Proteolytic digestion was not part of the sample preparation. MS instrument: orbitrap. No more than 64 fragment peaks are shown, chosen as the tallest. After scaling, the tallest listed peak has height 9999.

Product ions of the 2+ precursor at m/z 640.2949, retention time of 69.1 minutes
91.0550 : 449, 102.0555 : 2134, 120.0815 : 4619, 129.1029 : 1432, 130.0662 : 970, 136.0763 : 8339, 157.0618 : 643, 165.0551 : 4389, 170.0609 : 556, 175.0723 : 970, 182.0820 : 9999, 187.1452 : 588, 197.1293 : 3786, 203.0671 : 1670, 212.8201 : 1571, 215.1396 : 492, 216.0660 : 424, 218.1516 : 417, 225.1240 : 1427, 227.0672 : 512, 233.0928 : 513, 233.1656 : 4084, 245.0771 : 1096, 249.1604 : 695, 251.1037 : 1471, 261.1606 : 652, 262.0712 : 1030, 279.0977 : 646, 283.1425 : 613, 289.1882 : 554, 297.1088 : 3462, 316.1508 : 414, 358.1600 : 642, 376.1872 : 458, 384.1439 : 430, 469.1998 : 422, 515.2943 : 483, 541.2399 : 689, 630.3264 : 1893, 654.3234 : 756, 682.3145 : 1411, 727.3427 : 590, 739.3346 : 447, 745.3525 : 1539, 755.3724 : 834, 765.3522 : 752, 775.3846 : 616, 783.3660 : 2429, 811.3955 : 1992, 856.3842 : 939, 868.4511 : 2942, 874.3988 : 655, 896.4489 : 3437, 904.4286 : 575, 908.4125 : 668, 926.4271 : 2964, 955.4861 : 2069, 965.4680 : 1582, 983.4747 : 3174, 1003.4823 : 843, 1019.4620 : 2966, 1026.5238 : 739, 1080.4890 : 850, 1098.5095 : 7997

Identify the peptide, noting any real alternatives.
[Gln->pyro-Glu]-QLEDGRTLSDY - 99%

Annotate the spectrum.
102.0555: E immonium
136.0763: Y immonium
175.0723: int SD-CO
182.0820: y1
187.1452: int TL-CO
197.1293: a2
203.0671: int SD
215.1396: int TL
225.1240: b2
227.0672: int ED-H2O
245.0771: int ED
279.0977: y2-H2O
297.1088: y2
316.1508: int LSD
358.1600: int LED
384.1439: y3
469.1998: b4
541.2399: b10-NH3++
654.3234: a6
682.3145: b6
755.3724: a7
765.3522: b7-H2O
783.3660: b7
811.3955: y7
868.4511: a8
896.4489: b8
908.4125: y8-H2O
926.4271: y8
955.4861: a9
965.4680: b9-H2O
983.4747: b9
1080.4890: b10-H2O
1098.5095: b10
Probable co-eluting peptide: FLDELEDEAKA/2 at m/z 640.31, with y2 218.1516, b2 261.1606, y3 289.1882, b3 376.1872, y7 775.3846, y8 904.4286, y9 1019.4620